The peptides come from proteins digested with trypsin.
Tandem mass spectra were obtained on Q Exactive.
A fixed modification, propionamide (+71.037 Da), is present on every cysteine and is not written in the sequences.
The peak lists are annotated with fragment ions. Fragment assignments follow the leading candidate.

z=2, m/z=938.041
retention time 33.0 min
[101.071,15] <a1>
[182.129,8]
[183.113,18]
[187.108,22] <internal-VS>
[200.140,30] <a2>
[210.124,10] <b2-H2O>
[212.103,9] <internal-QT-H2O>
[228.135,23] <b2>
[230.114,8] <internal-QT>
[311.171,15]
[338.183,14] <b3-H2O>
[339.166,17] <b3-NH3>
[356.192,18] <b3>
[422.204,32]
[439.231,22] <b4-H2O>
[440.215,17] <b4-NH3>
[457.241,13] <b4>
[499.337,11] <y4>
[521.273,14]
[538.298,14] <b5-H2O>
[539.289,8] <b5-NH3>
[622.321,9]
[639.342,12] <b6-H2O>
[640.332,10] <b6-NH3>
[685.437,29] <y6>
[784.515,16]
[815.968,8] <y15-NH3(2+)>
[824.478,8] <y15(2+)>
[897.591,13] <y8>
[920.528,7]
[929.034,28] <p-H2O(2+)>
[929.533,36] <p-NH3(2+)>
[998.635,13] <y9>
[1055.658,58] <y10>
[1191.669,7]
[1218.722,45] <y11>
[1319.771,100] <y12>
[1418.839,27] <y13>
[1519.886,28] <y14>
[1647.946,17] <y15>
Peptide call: QVQTVTYGTLVSVRPVK
Confidence in the match: 0.99
Mods: none | Intensity explained: 85% | Bonds covered: 10 of 16 | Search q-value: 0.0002